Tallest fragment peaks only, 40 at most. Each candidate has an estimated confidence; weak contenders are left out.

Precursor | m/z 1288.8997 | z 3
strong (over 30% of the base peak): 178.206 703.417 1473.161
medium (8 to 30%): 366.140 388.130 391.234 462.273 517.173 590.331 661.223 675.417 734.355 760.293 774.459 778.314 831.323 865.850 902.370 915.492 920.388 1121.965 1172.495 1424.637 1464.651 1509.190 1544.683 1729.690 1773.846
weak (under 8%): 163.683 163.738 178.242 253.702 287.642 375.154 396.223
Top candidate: C[Carbamidomethyl]SGTEGSVAAPPPVAQLPDAETPSEEDC[Carbamidomethyl]MFGN[Ammonia-loss]GKGYR
Conf.: doubtful
Neutral mass: 3863.677 Da
Explained peaks: 375.15 is internal SGTE | 388.13 is b4-H2O+ | 391.23 is internal PPPV | 396.22 is internal PVAQ | 462.27 is internal PPPVA | 517.17 is b5-H2O+ | 590.33 is internal PPPVAQ | 661.22 is b7-H2O+ | 734.36 is y7+ | 760.29 is b8-H2O+ | 778.31 is b8+ | 831.32 is b9-H2O+ | 902.37 is b10-H2O+ | 920.39 is b10+ | 1121.97 is y20++ | 1172.50 is y10+ | 1424.64 is y26++ | 1464.65 is y27-NH3++ | 1473.16 is y27++ | 1729.69 is y15+

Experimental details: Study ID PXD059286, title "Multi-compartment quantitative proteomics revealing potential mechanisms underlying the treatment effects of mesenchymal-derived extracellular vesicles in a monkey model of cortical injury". The sample analysed here came from Macaca mulatta. Sample details: material: depleted plasma; health: cortical injury of primary motor cortex; time: 14 days after injury (before second infusion). Enzyme: trypsin. Acquired on Orbitrap Fusion Lumos with HCD.